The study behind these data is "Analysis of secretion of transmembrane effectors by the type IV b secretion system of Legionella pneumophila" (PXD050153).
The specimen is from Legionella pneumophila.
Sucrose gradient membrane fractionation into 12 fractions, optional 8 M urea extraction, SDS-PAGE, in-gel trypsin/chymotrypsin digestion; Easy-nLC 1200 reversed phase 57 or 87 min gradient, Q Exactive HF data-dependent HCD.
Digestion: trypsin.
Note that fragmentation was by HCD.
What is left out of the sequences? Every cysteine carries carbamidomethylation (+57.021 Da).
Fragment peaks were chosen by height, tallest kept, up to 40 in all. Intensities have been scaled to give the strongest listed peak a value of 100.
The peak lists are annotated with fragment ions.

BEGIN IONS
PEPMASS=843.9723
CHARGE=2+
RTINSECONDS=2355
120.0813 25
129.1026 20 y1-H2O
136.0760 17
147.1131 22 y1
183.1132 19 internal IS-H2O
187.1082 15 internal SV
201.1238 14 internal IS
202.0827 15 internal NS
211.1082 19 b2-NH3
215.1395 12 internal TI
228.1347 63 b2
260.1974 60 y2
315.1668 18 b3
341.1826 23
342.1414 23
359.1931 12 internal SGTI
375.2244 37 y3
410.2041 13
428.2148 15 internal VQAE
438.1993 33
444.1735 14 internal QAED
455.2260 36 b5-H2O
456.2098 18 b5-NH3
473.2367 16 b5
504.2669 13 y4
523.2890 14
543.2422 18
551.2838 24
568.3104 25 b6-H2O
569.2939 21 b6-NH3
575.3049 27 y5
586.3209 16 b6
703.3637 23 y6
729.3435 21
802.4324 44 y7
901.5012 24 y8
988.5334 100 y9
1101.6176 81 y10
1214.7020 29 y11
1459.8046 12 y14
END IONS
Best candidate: LNSGTIISVVQAEDLK
Posterior probability: 99%
Other possibilities: n/a
Mods: none
Theoretical neutral mass: 1685.9200 Da
Precursor mass error: +6.0 ppm
Explained intensity: 80%
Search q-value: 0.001
Protein: Uncharacterized protein (C3928_07205, A0A0C9MJM3)
Protein positions: 91-106
Neutral mass: 1685.930 Da
Residues the ladder does not order: L1-N2, G4-T5